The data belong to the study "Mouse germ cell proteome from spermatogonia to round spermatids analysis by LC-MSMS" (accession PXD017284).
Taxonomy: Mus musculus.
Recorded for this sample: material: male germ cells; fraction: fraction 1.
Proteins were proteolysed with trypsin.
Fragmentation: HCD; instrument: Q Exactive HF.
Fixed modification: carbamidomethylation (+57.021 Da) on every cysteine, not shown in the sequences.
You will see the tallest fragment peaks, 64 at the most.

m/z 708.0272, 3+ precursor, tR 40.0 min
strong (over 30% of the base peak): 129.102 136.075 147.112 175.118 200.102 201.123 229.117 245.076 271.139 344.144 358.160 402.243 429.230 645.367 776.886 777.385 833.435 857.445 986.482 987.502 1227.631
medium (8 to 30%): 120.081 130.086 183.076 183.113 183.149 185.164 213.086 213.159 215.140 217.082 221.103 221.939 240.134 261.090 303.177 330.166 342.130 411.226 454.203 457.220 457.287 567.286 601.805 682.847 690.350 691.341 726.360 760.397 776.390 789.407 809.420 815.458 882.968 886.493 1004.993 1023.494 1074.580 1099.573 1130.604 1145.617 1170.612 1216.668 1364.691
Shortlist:
- LN[Deamidated]EVITSHGAIEPDKDNIR, secure
Elemental formula: C90H148N26O33
Cleavages seen: 16 of 18
Order taken from the database: K15-D16, N17-I18
Identified fragments: y7 (857.445), b2 (229.117), y11 (1227.631), y1 (175.118), int. N[Deamidated]E (245.076), b3 (358.160), y5 (645.367), y14++ M+1 (777.385), y7++ (429.230), y8 (986.482), int. N[Deamidated]EV (344.144), y14++ (776.886), y15++ (833.435), y3 (402.243), a2 (201.123), y9 (1099.573), y12++ (682.847), int. VI-CO (185.164), y18++ (1004.993), y13++ (726.360), y10 (1170.612), int. N[Deamidated]E-CO (217.082), int. PD (213.086), a3 (330.166), int. AIEP (411.226), int. VI (213.159), int. IT (215.140), y12 (1364.691), y6 (760.397), y16++ (882.968), b10 (1023.494), int. EPD (342.130)